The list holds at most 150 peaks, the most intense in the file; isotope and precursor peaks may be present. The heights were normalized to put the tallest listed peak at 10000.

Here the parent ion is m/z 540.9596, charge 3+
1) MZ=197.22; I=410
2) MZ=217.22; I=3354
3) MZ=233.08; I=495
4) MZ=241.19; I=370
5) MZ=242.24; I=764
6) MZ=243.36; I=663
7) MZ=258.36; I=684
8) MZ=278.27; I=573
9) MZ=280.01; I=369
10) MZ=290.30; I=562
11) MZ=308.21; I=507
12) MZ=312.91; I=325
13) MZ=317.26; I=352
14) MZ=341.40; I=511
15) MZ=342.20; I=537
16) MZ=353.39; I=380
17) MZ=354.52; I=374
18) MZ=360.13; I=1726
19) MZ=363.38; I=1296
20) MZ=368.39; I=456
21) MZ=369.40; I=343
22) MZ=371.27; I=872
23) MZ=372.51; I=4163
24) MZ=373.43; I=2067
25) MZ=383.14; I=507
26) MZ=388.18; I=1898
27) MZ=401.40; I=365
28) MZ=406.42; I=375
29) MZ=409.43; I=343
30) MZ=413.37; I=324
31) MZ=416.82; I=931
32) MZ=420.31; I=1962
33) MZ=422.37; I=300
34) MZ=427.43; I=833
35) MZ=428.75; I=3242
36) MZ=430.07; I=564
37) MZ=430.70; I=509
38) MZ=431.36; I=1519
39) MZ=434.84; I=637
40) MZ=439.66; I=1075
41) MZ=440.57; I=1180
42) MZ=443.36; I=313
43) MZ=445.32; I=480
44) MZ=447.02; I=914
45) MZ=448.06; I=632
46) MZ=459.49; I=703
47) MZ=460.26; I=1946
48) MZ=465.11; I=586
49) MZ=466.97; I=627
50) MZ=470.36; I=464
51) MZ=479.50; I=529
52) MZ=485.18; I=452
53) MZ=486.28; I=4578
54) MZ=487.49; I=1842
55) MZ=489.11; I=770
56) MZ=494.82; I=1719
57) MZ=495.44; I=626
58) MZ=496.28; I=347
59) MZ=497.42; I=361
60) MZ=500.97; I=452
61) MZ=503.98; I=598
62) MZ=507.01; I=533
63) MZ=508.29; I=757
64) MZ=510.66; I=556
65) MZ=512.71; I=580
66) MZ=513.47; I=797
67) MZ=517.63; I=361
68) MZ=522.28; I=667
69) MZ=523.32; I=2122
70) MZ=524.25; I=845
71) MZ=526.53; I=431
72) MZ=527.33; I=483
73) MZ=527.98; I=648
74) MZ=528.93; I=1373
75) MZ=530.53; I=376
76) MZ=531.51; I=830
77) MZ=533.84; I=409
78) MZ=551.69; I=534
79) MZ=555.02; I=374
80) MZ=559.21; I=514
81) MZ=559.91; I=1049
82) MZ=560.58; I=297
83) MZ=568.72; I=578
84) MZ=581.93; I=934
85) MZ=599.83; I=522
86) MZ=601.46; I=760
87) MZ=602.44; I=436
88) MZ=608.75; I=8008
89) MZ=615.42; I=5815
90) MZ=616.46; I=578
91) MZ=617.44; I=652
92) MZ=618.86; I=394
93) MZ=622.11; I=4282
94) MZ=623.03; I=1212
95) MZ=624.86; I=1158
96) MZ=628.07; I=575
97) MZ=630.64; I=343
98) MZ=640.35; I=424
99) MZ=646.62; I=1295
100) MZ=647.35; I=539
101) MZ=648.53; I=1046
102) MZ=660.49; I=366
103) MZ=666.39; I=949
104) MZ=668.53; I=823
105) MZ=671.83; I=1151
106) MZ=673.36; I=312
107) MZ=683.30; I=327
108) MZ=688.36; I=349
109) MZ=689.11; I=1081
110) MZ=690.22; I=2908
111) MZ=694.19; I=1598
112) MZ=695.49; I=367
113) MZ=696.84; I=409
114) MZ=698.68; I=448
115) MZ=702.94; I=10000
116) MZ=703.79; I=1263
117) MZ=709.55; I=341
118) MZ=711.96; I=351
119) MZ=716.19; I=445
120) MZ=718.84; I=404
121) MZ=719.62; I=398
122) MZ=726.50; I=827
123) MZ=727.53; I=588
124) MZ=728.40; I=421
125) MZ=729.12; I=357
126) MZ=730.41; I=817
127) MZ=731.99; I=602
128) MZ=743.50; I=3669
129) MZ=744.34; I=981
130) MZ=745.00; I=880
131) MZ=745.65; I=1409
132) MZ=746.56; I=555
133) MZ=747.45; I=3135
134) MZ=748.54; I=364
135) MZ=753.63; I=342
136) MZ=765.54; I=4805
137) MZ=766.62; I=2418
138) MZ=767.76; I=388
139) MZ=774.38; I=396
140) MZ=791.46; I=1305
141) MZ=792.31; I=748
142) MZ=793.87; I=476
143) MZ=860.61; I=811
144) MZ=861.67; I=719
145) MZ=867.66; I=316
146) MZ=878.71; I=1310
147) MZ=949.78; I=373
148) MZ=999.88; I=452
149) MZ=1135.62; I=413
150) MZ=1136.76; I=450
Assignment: FKPIEQLLGFTPSSG
Reliability: 0.98
PTMs: none; Formula: C76H117N17O22; Theoretical neutral mass: 1619.8559 Da; Matched intensity: 21%; Backbone bonds with an ion: 4 of 14; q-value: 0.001; Protein match: Anaphase-promoting complex subunit 16 (ANAPC16, Q96DE5); Precursor neutral mass: 1619.857 Da
Labelled peaks:
372.51	b6 2+
428.75	b7 2+
486.28	b4
615.42	b5
616.46	b5 13C
726.50	b6-NH3
743.50	b6
744.34	b6 13C
765.54	y8
766.62	y8 13C
878.71	y9
1135.62	y11

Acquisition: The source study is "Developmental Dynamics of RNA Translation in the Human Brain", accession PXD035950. The sample analysed here came from Homo sapiens. Sample details: material: neurons. Digested with trypsin. For these measurements the instrument was LTQ Orbitrap Velos and fragmentation was done by CID. Expect fragment mass errors of up to 0.5 m/z.